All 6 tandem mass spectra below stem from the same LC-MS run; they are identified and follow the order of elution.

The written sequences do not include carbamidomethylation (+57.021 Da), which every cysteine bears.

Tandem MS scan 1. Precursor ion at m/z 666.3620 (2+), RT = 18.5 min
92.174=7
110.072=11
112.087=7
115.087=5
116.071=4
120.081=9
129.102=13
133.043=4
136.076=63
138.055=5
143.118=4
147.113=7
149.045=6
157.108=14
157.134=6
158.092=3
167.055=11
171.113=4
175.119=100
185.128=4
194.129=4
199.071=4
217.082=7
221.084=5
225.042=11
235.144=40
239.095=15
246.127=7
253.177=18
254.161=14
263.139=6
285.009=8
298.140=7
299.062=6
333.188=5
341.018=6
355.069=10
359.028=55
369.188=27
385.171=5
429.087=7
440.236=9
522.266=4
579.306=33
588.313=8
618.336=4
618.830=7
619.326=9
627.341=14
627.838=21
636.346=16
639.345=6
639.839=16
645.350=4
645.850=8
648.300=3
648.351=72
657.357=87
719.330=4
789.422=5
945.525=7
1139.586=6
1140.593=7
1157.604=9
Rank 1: RPDGSIIRFDR - probable, 90%
Monoisotopic mass: 1330.7106 Da; Precursor error: -0.9 ppm; Explained intensity: 36%
Identified fragments: 175.12 y1; 588.31 y10²⁺; 254.16 b2; 369.19 b3; 1157.60 b10; 579.31 b10²⁺; 157.11 y1-H2O; 158.09 y1-NH3; 945.53 y8-H2O; 1139.59 b10-H2O; 657.36 prec-H2O²⁺; 112.09 immonium R-NH3; 120.08 immonium F; 1140.59 b10-H2O iso1

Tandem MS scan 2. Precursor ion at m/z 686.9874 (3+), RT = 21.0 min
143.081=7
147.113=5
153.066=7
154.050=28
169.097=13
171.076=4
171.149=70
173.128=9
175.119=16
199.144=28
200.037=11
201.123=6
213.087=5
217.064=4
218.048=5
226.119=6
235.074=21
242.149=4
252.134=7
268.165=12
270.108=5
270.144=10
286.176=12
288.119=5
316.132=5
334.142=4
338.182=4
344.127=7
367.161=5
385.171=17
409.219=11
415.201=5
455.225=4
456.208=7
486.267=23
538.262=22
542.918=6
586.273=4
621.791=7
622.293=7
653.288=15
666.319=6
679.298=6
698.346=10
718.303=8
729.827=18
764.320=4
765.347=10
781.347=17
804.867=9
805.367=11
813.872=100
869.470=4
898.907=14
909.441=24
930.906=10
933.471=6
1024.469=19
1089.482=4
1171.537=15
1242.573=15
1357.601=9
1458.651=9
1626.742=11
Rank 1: VVSM[Oxidation]PATDAFDKQDEAYR - confident, 99%
Monoisotopic mass: 2057.9364 Da; Precursor error: +1.9 ppm; Explained intensity: 78%
Identified fragments: 175.12 y1; 338.18 y2; 409.22 y3; 538.26 y4; 653.29 y5; 781.35 y6; 909.44 y7; 455.23 y7²⁺; 1024.47 y8; 1171.54 y9; 586.27 y9²⁺; 1242.57 y10; 621.79 y10²⁺; 1357.60 y11; 679.30 y11²⁺; 1458.65 y12; 729.83 y12²⁺; 765.35 y13²⁺; 1626.74 y14; 813.87 y14²⁺; 930.91 y16²⁺; 199.14 b2; 286.18 b3; 764.32 y6-NH3; 804.87 y14-H2O²⁺; 805.37 y14-NH3²⁺; 898.91 y16-CH4SO²⁺; 268.17 b3-H2O; 415.20 b4-H2O; 171.15 a2; 169.10 internal PA; 217.06 internal SM[Oxidation]-H2O; 235.07 internal SM[Oxidation]; 252.13 internal PAT-H2O; 270.11 internal ATD-H2O; 270.14 internal PAT; 288.12 internal ATD; 316.13 internal M[Oxidation]PA; 334.14 internal VSM[Oxidation]; 385.17 internal PATD; 456.21 internal PATDA; 622.29 y10²⁺ iso1

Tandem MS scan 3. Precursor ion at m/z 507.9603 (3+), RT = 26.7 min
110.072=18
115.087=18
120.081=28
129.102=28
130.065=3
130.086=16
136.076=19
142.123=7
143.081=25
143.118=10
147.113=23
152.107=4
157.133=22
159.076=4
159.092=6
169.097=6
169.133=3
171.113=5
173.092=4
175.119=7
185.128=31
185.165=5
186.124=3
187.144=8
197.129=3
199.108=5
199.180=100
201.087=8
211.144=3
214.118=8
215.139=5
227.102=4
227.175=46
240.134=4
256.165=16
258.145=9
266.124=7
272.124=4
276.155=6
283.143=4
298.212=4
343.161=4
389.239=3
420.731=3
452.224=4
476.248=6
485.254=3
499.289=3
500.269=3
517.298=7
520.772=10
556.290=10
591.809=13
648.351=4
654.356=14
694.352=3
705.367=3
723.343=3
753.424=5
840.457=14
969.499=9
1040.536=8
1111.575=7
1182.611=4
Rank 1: LLIAAAESVHQIEK - confident, 99%
Monoisotopic mass: 1520.8562 Da; Precursor error: +1.9 ppm; Explained intensity: 77%
Identified fragments: 147.11 y1; 276.16 y2; 389.24 y3; 517.30 y4; 654.36 y5; 753.42 y6; 840.46 y7; 420.73 y7²⁺; 969.50 y8; 485.25 y8²⁺; 1040.54 y9; 520.77 y9²⁺; 1111.58 y10; 556.29 y10²⁺; 1182.61 y11; 591.81 y11²⁺; 648.35 y12²⁺; 227.18 b2; 129.10 y1-H2O; 130.09 y1-NH3; 258.15 y2-H2O; 499.29 y4-H2O; 500.27 y4-NH3; 476.25 y8-H2O²⁺; 199.18 a2; 115.09 internal AA-CO; 143.08 internal AA; 157.13 internal IA-CO; 173.09 internal AE-CO; 185.13 internal IA; 201.09 internal AE; 214.12 internal AAA; 256.17 internal IAA; 266.12 internal HQ; 272.12 internal AAE; 298.21 internal LIA; 343.16 internal AAAE; 452.22 internal SVHQ; 110.07 immonium H

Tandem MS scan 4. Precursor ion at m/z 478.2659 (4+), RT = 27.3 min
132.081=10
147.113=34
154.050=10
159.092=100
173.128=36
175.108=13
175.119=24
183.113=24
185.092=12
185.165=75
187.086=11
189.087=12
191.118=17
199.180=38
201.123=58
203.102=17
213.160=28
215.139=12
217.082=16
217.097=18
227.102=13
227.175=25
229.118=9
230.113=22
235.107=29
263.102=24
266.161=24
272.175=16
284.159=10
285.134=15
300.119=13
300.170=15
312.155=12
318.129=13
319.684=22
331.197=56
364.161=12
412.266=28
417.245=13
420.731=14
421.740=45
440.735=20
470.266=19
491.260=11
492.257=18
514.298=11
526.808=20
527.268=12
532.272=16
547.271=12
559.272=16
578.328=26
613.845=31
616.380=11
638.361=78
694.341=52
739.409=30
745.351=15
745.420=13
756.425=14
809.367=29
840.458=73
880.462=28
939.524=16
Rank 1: ISETQWLLVTTPEHKK - confident, 99%
Monoisotopic mass: 1909.0309 Da; Precursor error: +1.9 ppm; Explained intensity: 42%
Identified fragments: 147.11 y1; 412.27 y3; 638.36 y5; 319.68 y5²⁺; 739.41 y6; 840.46 y7; 420.73 y7²⁺; 939.52 y8; 470.27 y8²⁺; 526.81 y9²⁺; 201.12 b2; 559.27 b5; 745.35 b6; 183.11 b2-H2O; 312.16 b3-H2O; 173.13 a2; 300.12 internal SET-H2O; 318.13 internal SET; 364.16 internal PEH; 492.26 internal PEHK; 159.09 immonium W

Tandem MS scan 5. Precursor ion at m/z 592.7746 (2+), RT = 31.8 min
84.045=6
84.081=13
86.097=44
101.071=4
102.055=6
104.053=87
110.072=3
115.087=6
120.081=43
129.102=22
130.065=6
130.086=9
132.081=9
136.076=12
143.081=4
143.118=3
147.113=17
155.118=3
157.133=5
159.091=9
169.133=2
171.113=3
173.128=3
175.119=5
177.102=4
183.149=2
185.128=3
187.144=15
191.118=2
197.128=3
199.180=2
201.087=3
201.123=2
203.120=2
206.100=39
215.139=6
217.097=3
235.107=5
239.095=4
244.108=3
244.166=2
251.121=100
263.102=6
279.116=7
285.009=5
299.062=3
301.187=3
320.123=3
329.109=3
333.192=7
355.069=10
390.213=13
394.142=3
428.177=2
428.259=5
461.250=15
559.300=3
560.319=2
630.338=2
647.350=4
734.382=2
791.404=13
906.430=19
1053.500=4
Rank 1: MFDGSSVAGWK - confident, 99%
Monoisotopic mass: 1183.5332 Da; Precursor error: +1.2 ppm; Explained intensity: 63%
Identified fragments: 147.11 y1; 333.19 y2; 390.21 y3; 461.25 y4; 560.32 y5; 647.35 y6; 734.38 y7; 791.40 y8; 906.43 y9; 1053.50 y10; 279.12 b2; 394.14 b3; 129.10 y1-H2O; 130.09 y1-NH3; 251.12 a2; 143.12 internal VA-CO; 171.11 internal VA; 235.11 internal FD-CO; 244.11 internal GW; 263.10 internal FD; 320.12 internal FDG; 84.08 immonium K-NH3; 104.05 immonium M; 120.08 immonium F; 159.09 immonium W

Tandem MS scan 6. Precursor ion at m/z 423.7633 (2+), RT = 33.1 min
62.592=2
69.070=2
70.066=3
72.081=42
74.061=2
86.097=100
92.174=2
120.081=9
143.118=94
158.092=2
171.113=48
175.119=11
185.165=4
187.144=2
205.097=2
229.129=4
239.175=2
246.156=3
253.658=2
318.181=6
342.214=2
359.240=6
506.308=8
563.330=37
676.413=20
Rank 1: AVIGFLAR - confident, 99%
Monoisotopic mass: 845.5123 Da; Precursor error: -0.3 ppm; Explained intensity: 96%
Identified fragments: 175.12 y1; 246.16 y2; 359.24 y3; 506.31 y4; 253.66 y4²⁺; 563.33 y5; 676.41 y6; 171.11 b2; 158.09 y1-NH3; 229.13 y2-NH3; 342.21 y3-NH3; 143.12 a2; 205.10 internal GF; 318.18 internal IGF; 72.08 immonium V; 86.10 immonium L/I; 120.08 immonium F

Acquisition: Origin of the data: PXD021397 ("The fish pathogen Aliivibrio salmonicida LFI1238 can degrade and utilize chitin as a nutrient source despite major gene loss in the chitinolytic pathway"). This one is from Aliivibrio salmonicida LFI1238. Sample details: strain: LFI1238; medium: minimal medium with 1% beta-chitin as sole carbon source; time: mid-exponential phase. Proteolysis was carried out with trypsin. Precursors were fragmented using HCD; instrument: Q Exactive.